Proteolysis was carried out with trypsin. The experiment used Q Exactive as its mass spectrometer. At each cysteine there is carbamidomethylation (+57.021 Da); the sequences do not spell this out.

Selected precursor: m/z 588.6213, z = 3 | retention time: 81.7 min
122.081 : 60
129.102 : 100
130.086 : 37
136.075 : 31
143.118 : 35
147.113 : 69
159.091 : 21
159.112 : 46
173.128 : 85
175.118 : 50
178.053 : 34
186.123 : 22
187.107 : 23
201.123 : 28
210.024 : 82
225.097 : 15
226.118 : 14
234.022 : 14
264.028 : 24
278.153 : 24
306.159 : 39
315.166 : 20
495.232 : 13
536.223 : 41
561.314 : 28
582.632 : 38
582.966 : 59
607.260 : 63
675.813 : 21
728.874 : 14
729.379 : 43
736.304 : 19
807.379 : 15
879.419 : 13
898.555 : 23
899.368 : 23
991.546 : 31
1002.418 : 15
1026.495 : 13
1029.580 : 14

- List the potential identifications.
  SLNVWNKDSIASNCR, 99%

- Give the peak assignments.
  175.12 [y1] | 225.10 [y3^2+] | 536.22 [y4] | 607.26 [y5] | 807.38 [y7] | 675.81 [y11^2+] | 201.12 [b2] | 315.17 [b3] | 1026.50 [b9-H2O] | 173.13 [a2] | 159.09 [imm W]

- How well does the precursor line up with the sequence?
  Theoretical m/z = 588.6213, thus error = 0.0 ppm.

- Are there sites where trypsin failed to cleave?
  1 left uncut: after K7.

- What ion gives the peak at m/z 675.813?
  m/z 675.813 is assigned as y11^2+, that is, the last 11 residues (WNKDSIASNCR), charge 2+.